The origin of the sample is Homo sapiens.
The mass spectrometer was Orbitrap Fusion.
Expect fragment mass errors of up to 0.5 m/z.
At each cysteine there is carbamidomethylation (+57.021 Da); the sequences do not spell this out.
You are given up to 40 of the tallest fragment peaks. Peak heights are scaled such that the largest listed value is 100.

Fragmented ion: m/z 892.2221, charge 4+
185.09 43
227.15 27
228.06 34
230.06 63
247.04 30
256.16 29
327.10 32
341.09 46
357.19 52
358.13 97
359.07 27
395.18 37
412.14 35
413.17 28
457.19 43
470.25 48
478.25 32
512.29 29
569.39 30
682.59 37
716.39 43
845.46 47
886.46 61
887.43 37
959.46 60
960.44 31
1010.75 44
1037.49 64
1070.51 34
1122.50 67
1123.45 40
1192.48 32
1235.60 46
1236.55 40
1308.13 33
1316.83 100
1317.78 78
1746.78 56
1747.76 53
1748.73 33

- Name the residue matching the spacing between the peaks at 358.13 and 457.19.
  A gap of 99.06 fits valine (V), residue mass 99.07.

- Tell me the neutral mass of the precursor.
  It is 3564.859 Da, since (m/z − 1.00728) × 4 gives that value.

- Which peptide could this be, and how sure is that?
    DNQVVQLHPSTVLDHK(+8.01)PEWVLYNEFVLTTK(+8.01) (99%)

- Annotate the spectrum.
  y2: 256.16
y3: 357.19
y4: 470.25
y5: 569.39
y6: 716.39
y7: 845.46
y8: 959.46
y9: 1122.50
y10: 1235.60
y14: 1746.78
y16²⁺: 1010.75
y22²⁺: 1316.83
y26³⁺: 1037.49
b2: 230.06
b3: 358.13
b4: 457.19
b18³⁺: 682.59
b3-NH3: 341.09
y27³⁺ or b27³⁺: 1070.51
b3 iso1: 359.07
y8 iso1: 960.44
y9 iso1: 1123.45
y10 iso1: 1236.55
y14 iso1: 1747.76

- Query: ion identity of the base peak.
  m/z 1316.83 is labelled y22²⁺, which refers to the last 22 residues (PSTVLDHKPEWVLYNEFVLTTK), charge 2+.

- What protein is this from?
  ATP-dependent RNA helicase DHX15 (DHX15, O43143), residues 715 to 744.

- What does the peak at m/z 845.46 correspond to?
  m/z 845.46 is due to y7, that is, the last 7 residues (EFVLTTK), charge 1+.